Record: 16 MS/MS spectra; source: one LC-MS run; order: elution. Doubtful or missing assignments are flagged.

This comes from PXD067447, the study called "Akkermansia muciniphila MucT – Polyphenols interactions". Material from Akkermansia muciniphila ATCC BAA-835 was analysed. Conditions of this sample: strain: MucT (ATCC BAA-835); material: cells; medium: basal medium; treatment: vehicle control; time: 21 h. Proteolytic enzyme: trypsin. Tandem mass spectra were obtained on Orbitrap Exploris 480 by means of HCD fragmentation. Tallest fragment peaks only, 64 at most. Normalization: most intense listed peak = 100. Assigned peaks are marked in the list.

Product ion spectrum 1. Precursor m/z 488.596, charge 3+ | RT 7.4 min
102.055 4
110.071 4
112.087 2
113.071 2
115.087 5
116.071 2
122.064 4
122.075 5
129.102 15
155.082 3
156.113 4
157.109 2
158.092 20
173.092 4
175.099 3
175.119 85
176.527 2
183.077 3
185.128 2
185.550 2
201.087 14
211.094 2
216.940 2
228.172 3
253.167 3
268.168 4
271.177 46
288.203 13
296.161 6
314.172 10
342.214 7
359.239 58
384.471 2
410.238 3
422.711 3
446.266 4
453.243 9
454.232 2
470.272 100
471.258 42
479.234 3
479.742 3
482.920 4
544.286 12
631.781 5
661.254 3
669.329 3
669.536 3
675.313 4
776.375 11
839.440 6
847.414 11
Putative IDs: no confident match

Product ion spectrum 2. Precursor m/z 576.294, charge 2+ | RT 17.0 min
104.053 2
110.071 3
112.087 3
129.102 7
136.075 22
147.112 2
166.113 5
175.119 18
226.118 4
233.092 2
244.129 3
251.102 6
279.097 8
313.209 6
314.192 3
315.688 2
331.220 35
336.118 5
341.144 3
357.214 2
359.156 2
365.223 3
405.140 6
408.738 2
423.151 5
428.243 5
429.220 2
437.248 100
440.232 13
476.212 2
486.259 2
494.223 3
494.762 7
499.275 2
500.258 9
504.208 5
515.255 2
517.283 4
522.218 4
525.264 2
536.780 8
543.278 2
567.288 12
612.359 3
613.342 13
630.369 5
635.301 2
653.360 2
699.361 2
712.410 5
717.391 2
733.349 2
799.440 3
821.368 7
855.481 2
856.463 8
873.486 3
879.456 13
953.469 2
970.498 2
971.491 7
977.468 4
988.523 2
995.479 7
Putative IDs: unassigned

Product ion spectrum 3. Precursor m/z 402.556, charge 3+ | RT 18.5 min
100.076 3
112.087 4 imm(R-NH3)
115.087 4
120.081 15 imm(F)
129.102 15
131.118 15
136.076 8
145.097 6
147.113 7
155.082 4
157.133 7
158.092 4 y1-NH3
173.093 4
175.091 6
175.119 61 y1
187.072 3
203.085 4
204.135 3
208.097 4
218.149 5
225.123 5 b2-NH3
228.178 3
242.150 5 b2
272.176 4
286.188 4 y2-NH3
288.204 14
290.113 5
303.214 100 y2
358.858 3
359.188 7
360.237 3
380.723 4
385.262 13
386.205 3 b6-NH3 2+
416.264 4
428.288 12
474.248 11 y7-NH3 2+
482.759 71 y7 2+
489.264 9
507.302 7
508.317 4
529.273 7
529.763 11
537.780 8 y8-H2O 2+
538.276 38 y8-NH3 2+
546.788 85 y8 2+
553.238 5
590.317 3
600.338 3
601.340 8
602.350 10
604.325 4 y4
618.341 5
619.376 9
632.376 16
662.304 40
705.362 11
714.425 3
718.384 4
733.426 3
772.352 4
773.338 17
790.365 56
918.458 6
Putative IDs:
  IQGFRWDKR, probability 0.80
  anything else, probability 0.20

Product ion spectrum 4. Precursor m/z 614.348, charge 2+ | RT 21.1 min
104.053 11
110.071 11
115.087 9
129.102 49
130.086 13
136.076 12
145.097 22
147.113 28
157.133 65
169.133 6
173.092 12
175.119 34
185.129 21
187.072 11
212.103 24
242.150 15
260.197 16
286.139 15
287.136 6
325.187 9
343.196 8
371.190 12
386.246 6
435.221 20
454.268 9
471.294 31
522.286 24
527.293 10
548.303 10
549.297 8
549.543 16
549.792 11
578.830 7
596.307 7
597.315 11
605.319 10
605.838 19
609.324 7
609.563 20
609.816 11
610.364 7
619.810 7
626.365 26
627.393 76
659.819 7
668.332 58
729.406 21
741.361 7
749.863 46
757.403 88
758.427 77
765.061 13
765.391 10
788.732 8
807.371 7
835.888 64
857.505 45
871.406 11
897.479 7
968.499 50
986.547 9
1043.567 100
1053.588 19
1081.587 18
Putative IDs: no reliable match

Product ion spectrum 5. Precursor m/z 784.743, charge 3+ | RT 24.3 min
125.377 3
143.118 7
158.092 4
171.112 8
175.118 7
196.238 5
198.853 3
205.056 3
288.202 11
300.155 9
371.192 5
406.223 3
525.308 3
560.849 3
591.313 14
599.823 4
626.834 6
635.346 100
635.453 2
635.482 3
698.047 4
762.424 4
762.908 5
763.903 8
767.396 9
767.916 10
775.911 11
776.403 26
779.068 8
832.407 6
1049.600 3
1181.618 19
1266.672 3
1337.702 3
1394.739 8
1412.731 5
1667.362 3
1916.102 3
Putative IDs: not identified

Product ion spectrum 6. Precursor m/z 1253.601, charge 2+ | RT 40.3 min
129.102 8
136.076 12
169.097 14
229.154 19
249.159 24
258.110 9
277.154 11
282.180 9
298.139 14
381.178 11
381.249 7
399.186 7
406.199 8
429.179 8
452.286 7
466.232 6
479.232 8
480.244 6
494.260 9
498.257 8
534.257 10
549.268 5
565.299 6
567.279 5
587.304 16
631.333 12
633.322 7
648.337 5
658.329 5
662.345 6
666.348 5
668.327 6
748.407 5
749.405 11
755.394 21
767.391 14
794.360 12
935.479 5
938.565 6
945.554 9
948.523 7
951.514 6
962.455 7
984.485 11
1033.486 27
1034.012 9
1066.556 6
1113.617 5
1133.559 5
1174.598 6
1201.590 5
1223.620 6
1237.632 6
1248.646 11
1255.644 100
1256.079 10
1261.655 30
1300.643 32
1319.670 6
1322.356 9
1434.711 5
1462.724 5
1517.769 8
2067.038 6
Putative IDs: unidentified

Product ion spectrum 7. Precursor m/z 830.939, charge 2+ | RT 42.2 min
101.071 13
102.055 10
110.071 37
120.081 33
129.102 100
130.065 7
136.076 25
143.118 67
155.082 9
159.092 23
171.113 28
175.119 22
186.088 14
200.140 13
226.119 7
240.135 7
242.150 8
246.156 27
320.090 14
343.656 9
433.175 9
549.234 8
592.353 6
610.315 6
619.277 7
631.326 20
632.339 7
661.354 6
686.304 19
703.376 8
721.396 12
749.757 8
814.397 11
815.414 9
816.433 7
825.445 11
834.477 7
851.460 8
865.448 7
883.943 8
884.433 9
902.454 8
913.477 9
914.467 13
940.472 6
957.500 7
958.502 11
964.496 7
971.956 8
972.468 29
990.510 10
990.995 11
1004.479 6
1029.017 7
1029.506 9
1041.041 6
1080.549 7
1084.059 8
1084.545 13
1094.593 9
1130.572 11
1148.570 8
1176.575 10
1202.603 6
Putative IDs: not identified

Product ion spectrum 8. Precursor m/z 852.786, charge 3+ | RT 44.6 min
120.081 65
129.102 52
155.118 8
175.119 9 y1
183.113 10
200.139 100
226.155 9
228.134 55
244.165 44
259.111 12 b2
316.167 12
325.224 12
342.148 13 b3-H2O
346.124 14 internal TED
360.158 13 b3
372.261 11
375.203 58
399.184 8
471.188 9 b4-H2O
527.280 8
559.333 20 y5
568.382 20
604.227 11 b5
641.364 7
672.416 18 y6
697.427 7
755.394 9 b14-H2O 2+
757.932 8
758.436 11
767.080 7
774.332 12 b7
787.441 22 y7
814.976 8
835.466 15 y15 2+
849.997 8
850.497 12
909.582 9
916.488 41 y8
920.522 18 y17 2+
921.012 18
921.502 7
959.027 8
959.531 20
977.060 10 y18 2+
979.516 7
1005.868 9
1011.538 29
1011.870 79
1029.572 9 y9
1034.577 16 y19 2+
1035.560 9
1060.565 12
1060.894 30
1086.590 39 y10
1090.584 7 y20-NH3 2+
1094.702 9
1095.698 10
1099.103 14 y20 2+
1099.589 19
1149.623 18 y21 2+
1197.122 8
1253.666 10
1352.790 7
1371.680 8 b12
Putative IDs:
  (+42.01)-CITEDLGIKLENVGIEDLGQAKR, probability 0.99
Calculated mass: 2555.3265 Da; Matched intensity: 30%
Probable second peptide in the scan: NLFPATEKLDGCTVSMALYDAAGKLVEPVKPK [z=4] - b2 228.13, y2 244.17, y3 372.26, b3 375.20, y5 568.38, y6 697.43, y8 909.58, y10 1094.70

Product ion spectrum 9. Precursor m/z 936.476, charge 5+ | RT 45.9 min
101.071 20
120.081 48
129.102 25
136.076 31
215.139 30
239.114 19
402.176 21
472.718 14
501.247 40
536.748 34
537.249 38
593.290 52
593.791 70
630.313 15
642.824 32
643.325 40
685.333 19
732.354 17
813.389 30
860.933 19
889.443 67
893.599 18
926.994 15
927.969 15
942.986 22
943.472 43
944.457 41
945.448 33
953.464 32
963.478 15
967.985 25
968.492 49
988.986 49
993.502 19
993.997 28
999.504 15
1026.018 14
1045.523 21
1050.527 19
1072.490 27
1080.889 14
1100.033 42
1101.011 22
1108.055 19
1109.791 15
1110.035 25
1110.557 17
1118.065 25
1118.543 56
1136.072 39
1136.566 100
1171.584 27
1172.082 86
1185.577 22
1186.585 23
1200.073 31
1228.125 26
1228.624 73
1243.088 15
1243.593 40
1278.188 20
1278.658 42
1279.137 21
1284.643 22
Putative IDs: none found
Several fragments fit a peptide of similar m/z: THYVPSQMQLVIAGDITPEQGKAWVEKYFGSMK [z=4] - b2 239.11, b3 402.18, b4 501.25, b6 685.33, b7 813.39, b9 1072.49, b10 1185.58, b11 1284.64

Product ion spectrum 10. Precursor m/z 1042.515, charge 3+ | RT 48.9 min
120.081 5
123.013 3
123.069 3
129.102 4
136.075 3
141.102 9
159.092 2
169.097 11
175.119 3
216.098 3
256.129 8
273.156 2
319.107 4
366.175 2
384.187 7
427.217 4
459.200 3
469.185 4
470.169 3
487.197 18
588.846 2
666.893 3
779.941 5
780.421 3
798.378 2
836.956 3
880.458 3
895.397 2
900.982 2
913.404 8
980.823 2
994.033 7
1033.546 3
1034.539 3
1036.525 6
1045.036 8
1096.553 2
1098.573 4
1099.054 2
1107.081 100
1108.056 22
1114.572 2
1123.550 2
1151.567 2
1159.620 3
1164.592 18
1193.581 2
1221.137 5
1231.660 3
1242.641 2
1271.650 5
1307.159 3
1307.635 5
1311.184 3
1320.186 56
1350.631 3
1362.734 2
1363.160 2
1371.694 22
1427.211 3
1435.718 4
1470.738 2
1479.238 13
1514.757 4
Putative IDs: unassigned

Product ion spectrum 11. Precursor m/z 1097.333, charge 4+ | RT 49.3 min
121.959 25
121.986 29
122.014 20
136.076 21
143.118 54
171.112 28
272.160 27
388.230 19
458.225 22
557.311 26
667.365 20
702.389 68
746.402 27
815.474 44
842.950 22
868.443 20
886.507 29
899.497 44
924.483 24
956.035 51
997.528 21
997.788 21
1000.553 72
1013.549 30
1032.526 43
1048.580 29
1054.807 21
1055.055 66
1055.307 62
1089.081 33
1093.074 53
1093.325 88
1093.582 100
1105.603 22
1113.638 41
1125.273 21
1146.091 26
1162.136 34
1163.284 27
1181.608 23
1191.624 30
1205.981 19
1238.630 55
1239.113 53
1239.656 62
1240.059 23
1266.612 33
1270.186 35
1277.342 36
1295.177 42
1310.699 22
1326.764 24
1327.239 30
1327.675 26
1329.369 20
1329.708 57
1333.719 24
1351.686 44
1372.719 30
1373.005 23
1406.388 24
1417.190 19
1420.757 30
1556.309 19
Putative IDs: unidentified

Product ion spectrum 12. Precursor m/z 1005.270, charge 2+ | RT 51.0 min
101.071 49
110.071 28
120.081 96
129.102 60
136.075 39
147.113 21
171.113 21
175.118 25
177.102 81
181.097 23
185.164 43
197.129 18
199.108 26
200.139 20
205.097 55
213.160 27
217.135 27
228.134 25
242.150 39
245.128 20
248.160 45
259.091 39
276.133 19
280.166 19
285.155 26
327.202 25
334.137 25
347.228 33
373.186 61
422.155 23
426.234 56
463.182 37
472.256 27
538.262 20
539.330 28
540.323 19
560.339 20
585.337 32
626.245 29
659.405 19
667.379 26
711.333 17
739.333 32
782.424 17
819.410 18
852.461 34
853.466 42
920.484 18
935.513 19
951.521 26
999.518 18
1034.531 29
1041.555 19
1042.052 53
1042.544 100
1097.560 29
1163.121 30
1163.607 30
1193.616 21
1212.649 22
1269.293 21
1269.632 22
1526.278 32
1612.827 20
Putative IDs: no peptide assigned
Several fragments fit a peptide of similar m/z: GFEEYLPTVQLQNAVLQPFQVTNTMNKFDVNVVTK [z=4] - y1 147.11, b2 205.10, y2 248.16, b3 334.14, y3 347.23, b4 463.18, y5 560.34, b5 626.25, y6 659.41, b6 739.33

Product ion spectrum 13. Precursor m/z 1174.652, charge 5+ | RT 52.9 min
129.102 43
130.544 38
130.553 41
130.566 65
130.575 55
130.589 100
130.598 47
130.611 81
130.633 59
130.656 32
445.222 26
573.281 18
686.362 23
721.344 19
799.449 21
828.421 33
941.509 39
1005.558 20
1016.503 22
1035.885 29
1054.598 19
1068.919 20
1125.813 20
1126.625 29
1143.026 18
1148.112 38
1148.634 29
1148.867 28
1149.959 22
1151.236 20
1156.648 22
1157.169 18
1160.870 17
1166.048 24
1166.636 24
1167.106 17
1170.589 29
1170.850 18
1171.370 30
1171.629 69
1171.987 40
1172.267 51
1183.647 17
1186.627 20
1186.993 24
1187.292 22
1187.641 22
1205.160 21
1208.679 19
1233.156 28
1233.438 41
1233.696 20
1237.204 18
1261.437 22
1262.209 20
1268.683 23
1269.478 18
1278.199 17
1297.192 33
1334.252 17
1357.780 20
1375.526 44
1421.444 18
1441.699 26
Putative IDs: not identified

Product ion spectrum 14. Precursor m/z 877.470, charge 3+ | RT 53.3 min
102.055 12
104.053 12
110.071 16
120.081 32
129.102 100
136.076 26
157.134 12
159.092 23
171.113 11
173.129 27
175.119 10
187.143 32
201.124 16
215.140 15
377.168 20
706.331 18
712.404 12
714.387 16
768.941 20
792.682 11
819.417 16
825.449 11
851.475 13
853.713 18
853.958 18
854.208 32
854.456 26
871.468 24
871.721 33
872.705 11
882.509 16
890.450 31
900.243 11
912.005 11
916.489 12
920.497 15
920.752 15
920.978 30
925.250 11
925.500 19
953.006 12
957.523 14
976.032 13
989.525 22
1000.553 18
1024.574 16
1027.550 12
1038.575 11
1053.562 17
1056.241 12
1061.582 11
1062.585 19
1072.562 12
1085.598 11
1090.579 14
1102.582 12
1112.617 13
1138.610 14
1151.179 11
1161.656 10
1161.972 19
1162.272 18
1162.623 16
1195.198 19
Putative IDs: unknown

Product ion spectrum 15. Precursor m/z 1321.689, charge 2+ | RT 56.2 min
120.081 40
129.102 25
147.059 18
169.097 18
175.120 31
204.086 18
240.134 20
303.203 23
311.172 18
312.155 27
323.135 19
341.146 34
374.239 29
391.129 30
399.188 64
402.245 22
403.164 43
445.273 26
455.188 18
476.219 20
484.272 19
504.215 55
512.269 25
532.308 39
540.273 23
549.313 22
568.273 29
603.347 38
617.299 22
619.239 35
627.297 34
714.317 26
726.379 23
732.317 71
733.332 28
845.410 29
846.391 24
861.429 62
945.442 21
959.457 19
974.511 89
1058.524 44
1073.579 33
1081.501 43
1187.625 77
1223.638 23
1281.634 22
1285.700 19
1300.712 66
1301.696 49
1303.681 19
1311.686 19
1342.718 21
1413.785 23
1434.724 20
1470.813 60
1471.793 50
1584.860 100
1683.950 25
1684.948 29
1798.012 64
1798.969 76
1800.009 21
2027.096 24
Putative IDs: no peptide assigned

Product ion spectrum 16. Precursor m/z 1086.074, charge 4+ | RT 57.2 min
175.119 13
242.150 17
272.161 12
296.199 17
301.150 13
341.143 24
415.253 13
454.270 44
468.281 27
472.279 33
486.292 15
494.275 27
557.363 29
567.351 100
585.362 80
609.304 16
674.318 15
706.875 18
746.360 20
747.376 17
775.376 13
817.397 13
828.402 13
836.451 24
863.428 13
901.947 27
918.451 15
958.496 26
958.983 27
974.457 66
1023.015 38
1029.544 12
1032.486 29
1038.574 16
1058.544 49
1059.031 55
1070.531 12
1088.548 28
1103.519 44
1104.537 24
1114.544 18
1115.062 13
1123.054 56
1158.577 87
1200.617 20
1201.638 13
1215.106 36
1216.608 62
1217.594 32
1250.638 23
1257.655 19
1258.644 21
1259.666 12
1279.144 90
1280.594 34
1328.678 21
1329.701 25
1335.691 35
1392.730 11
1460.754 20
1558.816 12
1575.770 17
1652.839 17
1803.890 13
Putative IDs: unidentified